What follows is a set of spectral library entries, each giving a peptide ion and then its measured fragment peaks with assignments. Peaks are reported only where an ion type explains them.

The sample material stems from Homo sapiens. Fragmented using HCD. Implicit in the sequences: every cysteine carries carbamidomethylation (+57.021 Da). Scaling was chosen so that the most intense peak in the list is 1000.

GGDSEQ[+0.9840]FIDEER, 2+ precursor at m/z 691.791
[102.056,65] "E immonium"
[115.051,160] "b(2)"
[120.081,76] "F immonium"
[158.093,79] "y(1)-NH3"
[173.056,26] "GD internal"
[175.072,27] "DS-CO internal"
[175.119,268] "y(1)"
[185.056,50] "DS-H2O internal"
[189.087,88] "SE-CO internal"
[199.072,125] "SE-H2O internal"
[203.067,78] "DS internal"
[217.082,223] "SE internal"
[230.078,215] "b(3)"
[241.082,19] "EQ[+0.9840]-H2O internal"
[242.077,29] "GDS-H2O internal"
[259.093,71] "EQ[+0.9840] internal"
[260.088,64] "GDS internal"
[289.115,31] "a(4)"
[299.099,74] "b(4)-H2O"
[304.162,307] "y(2)"
[317.110,121] "b(4)"
[328.114,55] "SEQ[+0.9840]-H2O internal"
[346.125,85] "SEQ[+0.9840] internal"
[406.162,18] "EQ[+0.9840]F internal"
[415.195,27] "y(3)-H2O"
[416.177,18] "y(3)-NH3"
[428.142,143] "b(5)-H2O"
[433.205,333] "y(3)"
[446.151,59] "b(5)"
[493.192,20] "SEQ[+0.9840]F internal"
[531.203,19] "y(4)-NH3"
[548.232,585] "y(4)"
[557.184,58] "b(6)-H2O"
[575.196,57] "b(6)"
[661.316,659] "y(5)"
[704.255,62] "b(7)-H2O"
[808.384,1000] "y(6)"
[919.417,196] "y(7)-H2O"
[937.427,908] "y(7)"
[1048.457,79] "y(8)-H2O"
[1066.469,392] "y(8)"
[1135.482,20] "y(9)-H2O"
[1153.503,188] "y(9)"
[1268.519,19] "y(10)"
Confidence: 0.85
Could also be: GGDSEQ[+0.9840]FLDEER, probability 0.10

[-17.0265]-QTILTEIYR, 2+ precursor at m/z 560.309
[136.076,17] "Y immonium"
[158.093,20] "y(1)-NH3"
[175.120,121] "y(1)"
[187.145,29] "TI-CO internal"
[197.129,24] "TI-H2O internal"
[213.088,22] "b(2)"
[215.140,79] "TI internal"
[231.099,39] "TE internal"
[277.156,17] "IY internal"
[298.177,63] "a(3)"
[308.162,166] "b(3)-H2O"
[321.157,60] "y(2)-NH3"
[326.172,123] "b(3)"
[338.183,174] "y(2)"
[344.183,28] "LTE internal"
[388.721,41] "y(6)-H2O^2"
[411.261,50] "a(4)"
[434.243,19] "y(3)-NH3"
[439.256,74] "b(4)"
[445.263,32] "y(7)-H2O^2"
[451.268,257] "y(3)"
[522.295,88] "b(5)-H2O"
[540.307,66] "b(5)"
[551.302,40] "precursor-H2O^2"
[562.303,30] "y(4)-H2O"
[580.311,472] "y(4)"
[651.333,38] "b(6)-H2O"
[663.346,32] "y(5)-H2O"
[681.359,1000] "y(5)"
[776.433,104] "y(6)-H2O"
[794.443,318] "y(6)"
Confidence: 0.99

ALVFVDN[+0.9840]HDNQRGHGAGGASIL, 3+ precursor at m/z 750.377
[101.071,83] "Q immonium"
[110.072,229] "H immonium"
[120.081,338] "F immonium"
[132.102,302] "y(1)"
[157.134,671] "a(2)"
[173.129,192] "SI-CO internal"
[185.129,1000] "b(2)"
[201.123,88] "SI internal"
[219.150,173] "VF-CO internal"
[245.186,77] "y(2)"
[247.145,166] "VF internal"
[284.198,434] "b(3)"
[403.271,52] "a(4)"
[431.266,95] "b(4)"
[555.250,63] "b(10)-NH3^2"
[736.362,53] "y(15)-H2O^2"
[745.370,421] "y(15)^2"
[802.880,188] "b(14)^2"
[860.393,102] "y(17)^2"
[866.909,89] "b(16)^2"
[900.916,61] "y(18)-H2O^2"
[909.926,92] "y(18)^2"
[959.451,262] "b(19)^2"
[974.455,104] "y(19)-H2O^2"
[983.460,420] "y(19)^2"
[993.962,820] "b(20)-H2O^2"
[1002.966,291] "b(20)^2"
[1024.475,63] "y(20)-NH3^2"
[1033.001,169] "y(20)^2"
[1237.647,58] "y(13)"
[1352.660,97] "y(14)"
Confidence: 0.99

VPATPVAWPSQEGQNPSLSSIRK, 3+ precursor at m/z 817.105
[101.072,143] "Q immonium"
[129.103,339] "y(1)-H2O"
[130.087,277] "y(1)-NH3"
[141.103,148] "PA-CO internal"
[147.113,404] "y(1)"
[159.092,80] "W immonium"
[169.097,493] "PA internal"
[169.134,398] "a(2)"
[173.092,78] "AT internal"
[173.129,146] "SL-CO internal"
[185.093,140] "PS internal"
[186.088,157] "GQ internal"
[197.129,503] "b(2)"
[199.109,63] "TP internal"
[201.123,78] "SL internal"
[212.103,131] "NP internal"
[252.135,199] "PAT-H2O internal"
[268.166,664] "b(3)"
[270.145,509] "PAT internal"
[341.218,212] "a(4)"
[351.205,326] "b(4)-H2O"
[369.215,439] "b(4)"
[442.192,124] "PSQE internal"
[444.270,320] "y(8)^2"
[454.245,266] "PVAW internal"
[501.296,67] "y(9)^2"
[537.302,66] "PATPVA internal"
[590.364,256] "y(5)"
[627.272,63] "PSQEGQ internal"
[636.376,64] "b(7)"
[703.447,60] "y(6)"
[722.375,64] "y(13)^2"
[784.075,216] "y(22)^3"
[804.449,88] "b(8)-H2O"
[805.430,121] "y(15)-H2O^2"
[805.907,141] "y(15)-NH3^2"
[811.425,162] "precursor-NH3^3"
[814.428,700] "y(15)^2"
[822.458,299] "b(8)"
[887.532,816] "y(8)"
[907.464,302] "y(16)^2"
[942.974,176] "y(17)^2"
[1001.567,193] "y(9)"
[1041.046,1000] "y(19)^2"
[1091.568,241] "y(20)^2"
[1127.073,71] "y(21)^2"
[1627.854,315] "y(15)"
Confidence: 0.99